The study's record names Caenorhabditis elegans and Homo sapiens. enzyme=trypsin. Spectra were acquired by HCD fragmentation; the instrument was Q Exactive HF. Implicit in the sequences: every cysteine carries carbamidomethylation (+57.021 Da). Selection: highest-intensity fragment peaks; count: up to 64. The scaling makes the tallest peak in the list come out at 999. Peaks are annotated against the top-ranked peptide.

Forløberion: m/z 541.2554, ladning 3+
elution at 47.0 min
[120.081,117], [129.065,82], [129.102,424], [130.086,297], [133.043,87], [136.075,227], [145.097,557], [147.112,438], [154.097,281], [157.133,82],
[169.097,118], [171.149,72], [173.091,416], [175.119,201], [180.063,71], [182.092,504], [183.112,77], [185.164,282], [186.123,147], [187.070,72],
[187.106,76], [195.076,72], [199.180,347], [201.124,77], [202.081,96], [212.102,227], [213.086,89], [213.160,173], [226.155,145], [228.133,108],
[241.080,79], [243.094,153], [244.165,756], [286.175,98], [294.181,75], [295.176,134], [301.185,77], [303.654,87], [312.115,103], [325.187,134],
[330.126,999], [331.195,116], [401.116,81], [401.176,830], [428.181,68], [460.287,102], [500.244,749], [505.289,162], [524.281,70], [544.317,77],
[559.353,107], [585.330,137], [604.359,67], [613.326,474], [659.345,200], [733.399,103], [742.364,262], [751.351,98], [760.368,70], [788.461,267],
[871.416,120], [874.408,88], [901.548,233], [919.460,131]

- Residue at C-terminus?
  Lysine, symbol K.

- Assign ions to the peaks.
  401.176 b3 | 244.165 y2 | 500.244 b4 | 613.326 b5 | 147.112 y1 | 129.102 y1-H2O | 130.086 y1-NH3 | 742.364 b6 | 226.155 y2-H2O | 585.330 a5 | 871.416 b7 | 751.351 y6 | 133.043 C(cam) immonium

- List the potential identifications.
  REDVLEECM[Oxidation]SLPK
Match probability: 99%
Other contenders: n/a
Probable second peptide in the scan: TALINSTGEEVAMRK (3+, m/z 540.62): 173.091 b2 | 286.175 b3 | 505.289 y4 | 604.359 y5 | 733.399 y6 | 919.460 y8